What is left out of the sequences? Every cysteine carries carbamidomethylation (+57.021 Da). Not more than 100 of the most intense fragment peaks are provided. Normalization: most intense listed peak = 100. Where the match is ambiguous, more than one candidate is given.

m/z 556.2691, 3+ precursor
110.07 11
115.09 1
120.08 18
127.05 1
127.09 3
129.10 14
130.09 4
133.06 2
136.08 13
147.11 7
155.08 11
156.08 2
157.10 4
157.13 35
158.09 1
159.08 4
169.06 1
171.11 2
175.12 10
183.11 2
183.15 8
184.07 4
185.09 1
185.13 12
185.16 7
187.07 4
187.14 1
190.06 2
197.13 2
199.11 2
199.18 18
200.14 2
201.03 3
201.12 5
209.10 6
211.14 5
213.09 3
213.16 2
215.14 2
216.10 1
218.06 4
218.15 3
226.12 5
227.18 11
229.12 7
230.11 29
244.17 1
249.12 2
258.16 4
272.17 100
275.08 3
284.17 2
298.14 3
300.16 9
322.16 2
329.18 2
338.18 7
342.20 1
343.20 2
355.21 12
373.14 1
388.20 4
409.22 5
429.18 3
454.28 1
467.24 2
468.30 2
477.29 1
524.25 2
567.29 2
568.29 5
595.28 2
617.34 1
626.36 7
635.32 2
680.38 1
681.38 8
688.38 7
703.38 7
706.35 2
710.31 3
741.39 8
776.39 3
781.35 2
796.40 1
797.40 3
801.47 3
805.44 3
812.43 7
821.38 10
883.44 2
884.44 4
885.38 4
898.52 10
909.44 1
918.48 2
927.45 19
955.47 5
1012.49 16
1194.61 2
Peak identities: 147.11 y1 | 477.29 y4 | 703.38 y6 | 409.22 y7^2+ | 918.48 y8 | 218.06 b2 | 275.08 b3 | 129.10 y1-H2O | 130.09 y1-NH3 | 190.06 a2 | 120.08 imm(F)
Possible identities:
1) GCGVVEFTNPEAMKK	90%
Mods: only the fixed ones
Explained intensity: 11%
Bond coverage: 7 of 14
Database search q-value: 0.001
From protein: Myelin expression factor 2 isoform X1 (LOC118273990, A0A9R0DBK3)
Protein positions: 80-94
Taxon: Spodoptera frugiperda
Residues whose order the peaks leave open: G1-C2, V4-F7, P10-E11, A12-K14

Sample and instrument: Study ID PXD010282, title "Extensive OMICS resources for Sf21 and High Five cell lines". Species in the dataset: Spodoptera frugiperda and Trichoplusia ni. Sample details: strain: Sf21; material: cells; extract: tryptic peptides, high pH reversed-phase prefractionated; method: MaxQuant Andromeda peak list, HCD FTMS. Digestion of the proteins employed trypsin. Charge deconvolution was applied to those fragments whose charge was readable.